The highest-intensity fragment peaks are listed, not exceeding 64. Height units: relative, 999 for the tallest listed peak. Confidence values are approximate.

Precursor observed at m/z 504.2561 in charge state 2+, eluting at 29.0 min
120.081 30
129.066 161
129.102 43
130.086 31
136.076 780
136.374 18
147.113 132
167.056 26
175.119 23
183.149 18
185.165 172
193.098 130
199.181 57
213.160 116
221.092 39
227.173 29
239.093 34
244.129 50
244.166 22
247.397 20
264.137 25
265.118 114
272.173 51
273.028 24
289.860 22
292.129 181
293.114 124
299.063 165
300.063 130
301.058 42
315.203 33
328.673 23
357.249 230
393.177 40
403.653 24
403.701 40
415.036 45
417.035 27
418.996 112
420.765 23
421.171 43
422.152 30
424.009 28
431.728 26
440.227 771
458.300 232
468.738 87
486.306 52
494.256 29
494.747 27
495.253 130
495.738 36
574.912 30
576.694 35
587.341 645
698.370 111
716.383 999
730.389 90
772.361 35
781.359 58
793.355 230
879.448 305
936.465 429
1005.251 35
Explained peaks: 147.113 is y1 +K, 357.249 is y3 +PL, 458.300 is y4 +T, 587.341 is y5 +E, 716.383 is y6 +E, 879.448 is y7 +Y, 440.227 is y7^2, 936.465 is y8 +G, 468.738 is y8^2, 129.066 is b2 +AG, 292.129 is b3 +Y, 421.171 is b4 +E, 129.102 is y1-H2O, 130.086 is y1-NH3, 698.370 is y6-H2O, 264.137 is a3, 393.177 is a4, 495.253 is parent-H2O^2, 495.738 is parent-NH3^2, 193.098 is int. GY-CO, 221.092 is int. GY, 265.118 is int. YE-CO, 293.114 is int. YE, 136.076 is imm. Y
Call: AGYEETPLK 0.99
Chemical formula: C45H70N10O16
From protein: tRNA-dihydrouridine(20a/20b) synthase [NAD(P)+]-like (DUS4L, O95620)
Residues: 251-259
Species: Homo sapiens
Observed mass: 1006.498 Da

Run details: The sample derives from Homo sapiens. Frag. method: HCD.